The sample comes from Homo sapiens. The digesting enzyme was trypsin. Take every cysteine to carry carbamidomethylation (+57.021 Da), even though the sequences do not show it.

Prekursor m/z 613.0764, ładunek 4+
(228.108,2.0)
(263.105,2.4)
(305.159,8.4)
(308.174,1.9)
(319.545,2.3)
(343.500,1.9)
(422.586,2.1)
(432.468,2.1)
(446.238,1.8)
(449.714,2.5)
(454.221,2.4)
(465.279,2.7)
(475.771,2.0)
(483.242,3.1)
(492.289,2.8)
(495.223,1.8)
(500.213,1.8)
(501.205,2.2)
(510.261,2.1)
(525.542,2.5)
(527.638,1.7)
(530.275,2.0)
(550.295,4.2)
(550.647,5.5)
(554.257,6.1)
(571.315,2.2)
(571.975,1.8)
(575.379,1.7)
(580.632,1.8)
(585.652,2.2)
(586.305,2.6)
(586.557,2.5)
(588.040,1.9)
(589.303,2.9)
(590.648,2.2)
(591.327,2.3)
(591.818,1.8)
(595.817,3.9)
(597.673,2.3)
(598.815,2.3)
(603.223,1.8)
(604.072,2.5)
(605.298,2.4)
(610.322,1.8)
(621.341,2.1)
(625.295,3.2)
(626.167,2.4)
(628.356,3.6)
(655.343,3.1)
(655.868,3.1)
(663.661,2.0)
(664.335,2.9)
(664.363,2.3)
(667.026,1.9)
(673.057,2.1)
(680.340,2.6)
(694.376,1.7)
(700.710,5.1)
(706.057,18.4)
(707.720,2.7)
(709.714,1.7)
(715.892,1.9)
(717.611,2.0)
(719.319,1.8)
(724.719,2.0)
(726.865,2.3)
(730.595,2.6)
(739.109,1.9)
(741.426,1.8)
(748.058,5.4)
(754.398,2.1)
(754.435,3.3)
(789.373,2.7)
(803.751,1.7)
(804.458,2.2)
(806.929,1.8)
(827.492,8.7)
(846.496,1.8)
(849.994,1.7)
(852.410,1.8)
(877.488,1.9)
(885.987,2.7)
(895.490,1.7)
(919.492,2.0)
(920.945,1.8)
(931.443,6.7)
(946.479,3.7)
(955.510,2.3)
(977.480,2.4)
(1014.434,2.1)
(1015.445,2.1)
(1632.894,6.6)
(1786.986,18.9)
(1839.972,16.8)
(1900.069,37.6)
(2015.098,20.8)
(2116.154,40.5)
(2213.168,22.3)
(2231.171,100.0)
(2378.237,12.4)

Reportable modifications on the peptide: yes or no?
No.

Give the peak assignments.
492.289 [y4]; 919.492 [y8]; 550.647 [y14^3]; 1786.986 [y15 +H]; 1900.069 [y16 +I]; 2015.098 [y17 +D]; 2116.154 [y18 +T]; 706.057 [y18^3]; 2231.171 [y19 +D]; 2378.237 [y20 +F]; 610.322 [b16^3]; 305.159 [y2-NH3]; 1632.894 [y14-NH3]; 2213.168 [y19-H2O]

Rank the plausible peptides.
AFDTDIHALRPHRGQIEVAFR
Confidence in the match: near certain